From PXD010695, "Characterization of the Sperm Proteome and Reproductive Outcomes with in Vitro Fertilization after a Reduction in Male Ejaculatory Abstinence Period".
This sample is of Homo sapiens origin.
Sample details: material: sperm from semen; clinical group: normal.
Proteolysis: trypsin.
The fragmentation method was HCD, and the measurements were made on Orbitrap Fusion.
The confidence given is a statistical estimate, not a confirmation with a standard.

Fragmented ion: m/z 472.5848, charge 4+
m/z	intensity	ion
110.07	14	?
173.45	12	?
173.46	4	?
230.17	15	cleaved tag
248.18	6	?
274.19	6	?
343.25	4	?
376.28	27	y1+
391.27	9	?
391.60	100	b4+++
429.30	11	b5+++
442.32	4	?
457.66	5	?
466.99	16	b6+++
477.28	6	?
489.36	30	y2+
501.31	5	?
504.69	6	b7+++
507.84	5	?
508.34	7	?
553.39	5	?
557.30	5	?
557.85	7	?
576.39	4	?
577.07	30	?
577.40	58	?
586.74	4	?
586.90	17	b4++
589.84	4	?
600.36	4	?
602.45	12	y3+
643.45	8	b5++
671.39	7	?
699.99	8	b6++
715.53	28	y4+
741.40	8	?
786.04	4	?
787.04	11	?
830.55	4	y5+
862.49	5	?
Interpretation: (tmt)-K(tmt)K(tmt)IDILLK(tmt)
Reliability: 98%
Mods: a TMT 6/10/11-plex tag on the N-terminus, a TMT 6/10/11-plex tag on K1, a TMT 6/10/11-plex tag on K2 and a TMT 6/10/11-plex tag on K8; Calculated monoisotopic mass: 1886.3104 Da; Share of listed intensity explained: 54%; Backbone bonds with an ion: 5 of 7; Observed mass: 1886.310 Da; Order not shown by the fragments: K1-I3